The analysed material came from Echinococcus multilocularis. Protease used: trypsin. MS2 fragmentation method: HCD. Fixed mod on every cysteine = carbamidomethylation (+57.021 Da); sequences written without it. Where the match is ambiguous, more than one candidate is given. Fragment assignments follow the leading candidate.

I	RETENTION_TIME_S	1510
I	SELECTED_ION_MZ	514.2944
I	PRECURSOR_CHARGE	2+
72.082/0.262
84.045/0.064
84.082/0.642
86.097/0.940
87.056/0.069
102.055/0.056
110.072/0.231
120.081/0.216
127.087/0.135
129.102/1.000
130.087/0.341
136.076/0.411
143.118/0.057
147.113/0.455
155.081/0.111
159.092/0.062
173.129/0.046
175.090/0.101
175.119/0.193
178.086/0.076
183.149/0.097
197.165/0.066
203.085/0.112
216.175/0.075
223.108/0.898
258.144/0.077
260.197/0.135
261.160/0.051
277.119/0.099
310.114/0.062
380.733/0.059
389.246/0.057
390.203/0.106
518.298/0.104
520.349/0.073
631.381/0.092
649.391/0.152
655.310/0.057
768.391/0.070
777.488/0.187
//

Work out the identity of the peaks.
m/z 84.045: imm. E-18
m/z 84.082: imm. K-17
m/z 86.097: imm. L/I
m/z 102.055: imm. E
m/z 120.081: imm. F
m/z 129.102: y1-18
m/z 130.087: y1-17
m/z 136.076: imm. Y
m/z 147.113: y1
m/z 223.108: a2
m/z 258.144: int KE
m/z 260.197: y2
m/z 261.160: int FL
m/z 277.119: int EF
m/z 380.733: y6-17^2
m/z 389.246: y6^2
m/z 390.203: int EFL
m/z 518.298: int KEFL
m/z 520.349: y4
m/z 631.381: y5-18
m/z 649.391: y5
m/z 655.310: b5
m/z 768.391: b6
m/z 777.488: y6

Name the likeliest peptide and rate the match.
SYKEFLIK
Conf.: 99%

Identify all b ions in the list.
b5 and b6.